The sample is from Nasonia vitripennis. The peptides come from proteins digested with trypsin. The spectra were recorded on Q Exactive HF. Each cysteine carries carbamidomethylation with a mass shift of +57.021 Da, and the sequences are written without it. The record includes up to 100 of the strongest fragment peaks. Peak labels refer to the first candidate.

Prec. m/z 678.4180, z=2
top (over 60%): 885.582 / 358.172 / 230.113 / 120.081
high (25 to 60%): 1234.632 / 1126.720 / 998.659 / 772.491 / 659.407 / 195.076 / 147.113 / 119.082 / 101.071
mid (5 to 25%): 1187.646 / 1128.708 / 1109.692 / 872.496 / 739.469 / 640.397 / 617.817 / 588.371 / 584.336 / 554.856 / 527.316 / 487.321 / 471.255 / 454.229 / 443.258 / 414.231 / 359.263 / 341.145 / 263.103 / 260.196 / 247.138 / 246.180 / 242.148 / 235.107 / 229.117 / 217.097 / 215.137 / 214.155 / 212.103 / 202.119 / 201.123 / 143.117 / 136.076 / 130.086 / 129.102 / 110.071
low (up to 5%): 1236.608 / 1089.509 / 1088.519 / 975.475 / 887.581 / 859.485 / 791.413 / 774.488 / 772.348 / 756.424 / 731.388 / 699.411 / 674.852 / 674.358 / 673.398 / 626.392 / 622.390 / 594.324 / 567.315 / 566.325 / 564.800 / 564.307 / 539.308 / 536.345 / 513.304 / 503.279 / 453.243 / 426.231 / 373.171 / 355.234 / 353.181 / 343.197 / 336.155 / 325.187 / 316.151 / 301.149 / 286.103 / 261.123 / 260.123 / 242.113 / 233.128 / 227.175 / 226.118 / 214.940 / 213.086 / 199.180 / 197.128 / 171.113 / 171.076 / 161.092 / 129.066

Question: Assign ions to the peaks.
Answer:
mz,ion
147.113,y1
246.180,y2
359.263,y3
487.321,y4
588.371,y5
659.407,y6
772.491,y7
885.582,y8
998.659,y9
1126.720,y10
230.113,b2
358.172,b3
471.255,b4
584.336,b5
129.102,y1-18
130.086,y1-17
1109.692,y10-17
554.856,y10-18^2+
212.103,b2-18
213.086,b2-17
341.145,b3-17
453.243,b4-18
454.229,b4-17
566.325,b5-18
567.315,b5-17
202.119,a2
443.258,a4
199.180,int IL-28
214.155,int QI-28
227.175,int IL
242.148,int QI
301.149,int ATQ
325.187,int TQL-18
343.197,int TQL
355.234,int QIL
414.231,int LATQ
101.071,imm Q

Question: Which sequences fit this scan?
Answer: TQQILLATQLVK - near certain
Likely also present: FDSTAYLPYDKLDENIK (3+), giving y2 260.196, b2 263.103, y4 503.279, y6 731.388, y7 859.485, y10 1234.632